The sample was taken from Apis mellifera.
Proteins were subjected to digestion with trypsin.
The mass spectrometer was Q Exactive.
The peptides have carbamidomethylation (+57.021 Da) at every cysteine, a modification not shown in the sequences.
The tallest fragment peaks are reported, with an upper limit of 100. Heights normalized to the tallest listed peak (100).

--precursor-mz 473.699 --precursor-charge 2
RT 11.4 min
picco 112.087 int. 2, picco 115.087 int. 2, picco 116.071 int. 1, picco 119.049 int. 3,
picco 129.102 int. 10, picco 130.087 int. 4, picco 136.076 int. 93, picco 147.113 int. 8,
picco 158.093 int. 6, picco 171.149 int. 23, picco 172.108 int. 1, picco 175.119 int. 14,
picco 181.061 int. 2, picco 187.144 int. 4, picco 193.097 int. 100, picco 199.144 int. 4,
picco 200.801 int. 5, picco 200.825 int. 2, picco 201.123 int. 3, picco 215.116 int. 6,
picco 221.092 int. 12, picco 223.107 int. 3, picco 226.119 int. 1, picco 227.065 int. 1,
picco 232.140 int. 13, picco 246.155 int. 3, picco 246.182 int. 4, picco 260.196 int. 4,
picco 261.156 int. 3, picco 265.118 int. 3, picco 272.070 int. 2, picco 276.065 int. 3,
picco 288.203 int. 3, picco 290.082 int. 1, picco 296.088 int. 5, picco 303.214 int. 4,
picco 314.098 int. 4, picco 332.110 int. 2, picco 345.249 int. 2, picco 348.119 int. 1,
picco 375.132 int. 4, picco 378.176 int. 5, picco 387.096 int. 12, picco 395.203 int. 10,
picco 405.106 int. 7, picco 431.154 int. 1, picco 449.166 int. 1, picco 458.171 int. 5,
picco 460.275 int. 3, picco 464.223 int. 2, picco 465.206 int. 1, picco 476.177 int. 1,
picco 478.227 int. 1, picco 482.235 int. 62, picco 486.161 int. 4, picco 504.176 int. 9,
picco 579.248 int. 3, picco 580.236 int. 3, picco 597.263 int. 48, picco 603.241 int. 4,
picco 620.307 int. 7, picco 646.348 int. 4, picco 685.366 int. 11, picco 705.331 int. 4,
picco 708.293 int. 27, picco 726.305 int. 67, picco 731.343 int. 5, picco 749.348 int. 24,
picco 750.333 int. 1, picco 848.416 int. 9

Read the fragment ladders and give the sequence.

The precursor appears at m/z 473.699 with charge 2+; its neutral mass is 945.383 Da.

Reading the y ions from the C-terminus, with water plus a proton (19.018) as the start:
y1 175.119: +156.101 = R
y2 232.140: +57.021 = G
y3 395.203: +163.063 = Y
y4 482.235: +87.032 = S
y5 597.263: +115.028 = D
y6 726.305: +129.042 = E
What is left from the last y ion to MH+: 220.09 = a gap that may be G + Y (this step gives no order)

Combined: [220.09]EDSYGR. These steps give only the mass of each gap.

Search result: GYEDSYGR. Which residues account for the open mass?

220.09 Da is GY, whose residues add up to 220.085.
Whole peptide: calculated 945.383 Da, measured 945.383.

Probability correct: 99%
Fragment annotation:
  112.087 R-NH3 immonium
  136.076 Y immonium
  158.093 y1-NH3
  175.119 y1
  193.097 a2
  215.116 y2-NH3
  221.092 b2
  232.140 y2
  314.098 EDS-H2O internal
  332.110 EDS internal
  378.176 y3-NH3
  395.203 y3
  464.223 y4-H2O
  465.206 y4-NH3
  482.235 y4
  579.248 y5-H2O
  580.236 y5-NH3
  597.263 y5
  708.293 y6-H2O
  726.305 y6